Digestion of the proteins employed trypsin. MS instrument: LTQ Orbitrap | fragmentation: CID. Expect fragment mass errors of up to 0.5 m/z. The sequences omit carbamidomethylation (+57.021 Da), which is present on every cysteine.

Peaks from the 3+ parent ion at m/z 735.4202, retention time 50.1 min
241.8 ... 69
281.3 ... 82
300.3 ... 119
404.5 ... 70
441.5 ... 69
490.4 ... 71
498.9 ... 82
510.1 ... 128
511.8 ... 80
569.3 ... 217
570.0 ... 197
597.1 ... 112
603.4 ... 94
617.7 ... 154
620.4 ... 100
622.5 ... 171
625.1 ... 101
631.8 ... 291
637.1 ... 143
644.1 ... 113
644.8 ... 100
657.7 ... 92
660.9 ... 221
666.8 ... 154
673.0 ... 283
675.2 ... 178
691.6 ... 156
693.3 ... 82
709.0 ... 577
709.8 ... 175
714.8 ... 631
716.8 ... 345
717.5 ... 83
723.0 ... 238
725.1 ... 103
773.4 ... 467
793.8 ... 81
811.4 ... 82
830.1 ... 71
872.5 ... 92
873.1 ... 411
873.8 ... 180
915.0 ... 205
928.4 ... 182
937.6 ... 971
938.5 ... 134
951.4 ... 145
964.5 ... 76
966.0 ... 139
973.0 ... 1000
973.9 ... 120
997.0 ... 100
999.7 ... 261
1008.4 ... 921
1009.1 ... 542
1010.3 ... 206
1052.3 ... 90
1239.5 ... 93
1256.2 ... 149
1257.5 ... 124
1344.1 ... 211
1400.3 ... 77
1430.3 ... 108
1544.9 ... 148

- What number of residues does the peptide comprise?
  The peptide is 20 residues long.

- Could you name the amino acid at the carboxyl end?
  Residue: lysine (K).

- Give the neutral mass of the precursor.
  A neutral mass of 2203.239 Da follows from (m/z − 1.00728) × 3.

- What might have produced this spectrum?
  TSAAQSLIGLFLNDQELKKK
Confidence: 99%

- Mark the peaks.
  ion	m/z
y10²⁺	631.8
y18³⁺	673.0
y12²⁺ or b14²⁺	716.8
y6 or y13²⁺	773.4
b9-H2O	811.4
y14²⁺	830.1
y15²⁺	873.1
y16²⁺	937.6
b18²⁺	966.0
y17²⁺	973.0
y18-H2O²⁺	999.7
y18²⁺	1008.4
y19²⁺	1052.3

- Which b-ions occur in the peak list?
  b18.